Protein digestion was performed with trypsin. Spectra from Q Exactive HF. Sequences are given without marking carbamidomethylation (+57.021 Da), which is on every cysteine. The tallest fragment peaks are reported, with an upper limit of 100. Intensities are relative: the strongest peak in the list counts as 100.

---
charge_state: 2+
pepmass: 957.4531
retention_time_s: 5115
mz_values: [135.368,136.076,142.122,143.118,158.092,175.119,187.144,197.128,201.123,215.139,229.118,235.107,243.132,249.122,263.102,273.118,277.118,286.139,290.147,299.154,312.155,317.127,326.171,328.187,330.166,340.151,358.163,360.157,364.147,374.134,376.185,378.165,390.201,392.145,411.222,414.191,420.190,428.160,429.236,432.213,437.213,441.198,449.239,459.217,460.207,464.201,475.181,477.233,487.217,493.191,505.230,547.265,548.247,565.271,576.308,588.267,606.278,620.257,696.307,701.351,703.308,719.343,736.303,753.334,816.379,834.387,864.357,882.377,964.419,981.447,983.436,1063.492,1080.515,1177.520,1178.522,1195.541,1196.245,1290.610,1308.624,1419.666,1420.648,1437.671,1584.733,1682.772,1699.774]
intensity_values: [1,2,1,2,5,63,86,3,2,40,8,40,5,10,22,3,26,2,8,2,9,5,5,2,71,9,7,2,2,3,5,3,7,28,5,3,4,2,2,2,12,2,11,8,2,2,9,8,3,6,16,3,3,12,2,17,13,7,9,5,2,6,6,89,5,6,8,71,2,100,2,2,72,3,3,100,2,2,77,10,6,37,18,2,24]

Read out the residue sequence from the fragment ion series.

The uncharged mass of the precursor at m/z 957.4531 (2+) is 1912.892 Da.

Stepping through the y ions from the C-terminus, beginning from water plus a proton (19.018):
y1 175.119: +156.101 = R
y2 290.147: +115.028 = D
y3 437.213: +147.066 = F
y4 565.271: +128.058 = Q
y5 696.307: +131.036 = M
y6 753.334: +57.027 = G
y7 882.377: +129.043 = E
y8 981.447: +99.070 = V
y9 1080.515: +99.068 = V
y10 1195.541: +115.026 = D
y11 1308.624: +113.083 = L/I
y12 1437.671: +129.047 = E
y13 1584.733: +147.062 = F
y14 1699.774: +115.041 = D
Step from the last y ion to MH+: 214.12 = a gap that may be L/I + T (this step gives no order)

We read the b series from the N-terminus, starting from a proton (1.007):
b2 215.139: +214.132 = a gap that may be L/I + T (this step gives no order)
b3 330.166: +115.027 = D
b4 477.233: +147.067 = F
b5 606.278: +129.045 = E
b7 834.387: +228.109 = a gap that may be D + L/I, or E + V, or M + P (this step gives no order)

Together the steps give [214.132 Da]DFELDVVEGMQFDR, with each open stretch written as its mass. Any L could be I.

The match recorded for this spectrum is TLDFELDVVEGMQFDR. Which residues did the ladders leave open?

214.132: TL, 214.132 by calculation
Calculated mass 1912.888 Da; observed 1912.892 Da.

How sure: 99%
Matched peaks:
- 158.092: y1-NH3
- 175.119: y1
- 187.144: a2
- 197.128: b2-H2O
- 201.123: LD-CO internal
- 215.139: b2
- 229.118: LD internal
- 235.107: DF-CO internal
- 243.132: EL internal
- 249.122: FE-CO internal
- 263.102: DF internal
- 273.118: y2-NH3
- 277.118: FE internal
- 286.139: VEG internal
- 290.147: y2
- 312.155: b3-H2O
- 317.127: GMQ internal
- 328.187: LDV internal
- 330.166: b3
- 340.151: ELD-H2O internal
- 358.163: ELD internal
- 374.134: DFE-H2O internal
- 376.185: LDF internal
- 390.201: FEL internal
- 392.145: DFE internal
- 420.190: y3-NH3
- 437.213: y3
- 449.239: a4
- 477.233: b4
- 505.230: LDFE internal
- 547.265: y4-H2O
- 548.247: y4-NH3
- 565.271: y4
- 588.267: b5-H2O
- 606.278: b5
- 696.307: y5
- 701.351: b6-H2O
- 719.343: y12++
- 736.303: y6-NH3
- 753.334: y6
- 816.379: b7-H2O
- 834.387: b7
- 882.377: y7
- 964.419: y8-NH3
- 981.447: y8
- 1063.492: y9-NH3
- 1080.515: y9
- 1177.520: y10-H2O
- 1178.522: y10-NH3
- 1195.541: y10
- 1290.610: y11-H2O
- 1308.624: y11
- 1419.666: y12-H2O
- 1420.648: y12-NH3
- 1437.671: y12
- 1584.733: y13
- 1699.774: y14